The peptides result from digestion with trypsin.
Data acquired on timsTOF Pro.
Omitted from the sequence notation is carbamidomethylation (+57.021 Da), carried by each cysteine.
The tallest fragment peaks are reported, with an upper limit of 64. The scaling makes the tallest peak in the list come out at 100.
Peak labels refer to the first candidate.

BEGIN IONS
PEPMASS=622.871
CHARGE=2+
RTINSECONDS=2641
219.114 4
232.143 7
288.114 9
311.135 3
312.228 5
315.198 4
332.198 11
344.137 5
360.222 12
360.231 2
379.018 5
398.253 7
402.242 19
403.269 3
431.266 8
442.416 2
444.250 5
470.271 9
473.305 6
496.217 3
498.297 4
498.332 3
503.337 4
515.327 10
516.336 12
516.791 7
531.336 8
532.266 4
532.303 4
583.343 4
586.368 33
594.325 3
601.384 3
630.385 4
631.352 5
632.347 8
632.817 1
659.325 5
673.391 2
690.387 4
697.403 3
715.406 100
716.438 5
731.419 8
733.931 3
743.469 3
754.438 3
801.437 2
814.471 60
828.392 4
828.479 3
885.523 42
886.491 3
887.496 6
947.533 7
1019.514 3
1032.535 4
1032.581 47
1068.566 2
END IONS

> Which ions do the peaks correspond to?
232.143 [y2 +GR]; 402.242 [y4 +GL]; 515.327 [y5 +I]; 586.368 [y6 +A]; 715.406 [y7 +E]; 814.471 [y8 +V]; 885.523 [y9 +A]; 1032.581 [y10 +F]; 516.791 [y10++]; 360.231 [b3 +VLF]; 431.266 [b4 +A]; 498.297 [y5-NH3]; 697.403 [y7-H2O]; 403.269 [a4]; 219.114 [int FA]; 332.198 [int LFA]

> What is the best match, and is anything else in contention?
VLFAVEAIGLGR, probability 0.99

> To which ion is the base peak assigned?
The signal at m/z 715.406 is annotated y7: the last 7 residues (EAIGLGR), charge 1+.

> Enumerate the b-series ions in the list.
b3 and b4.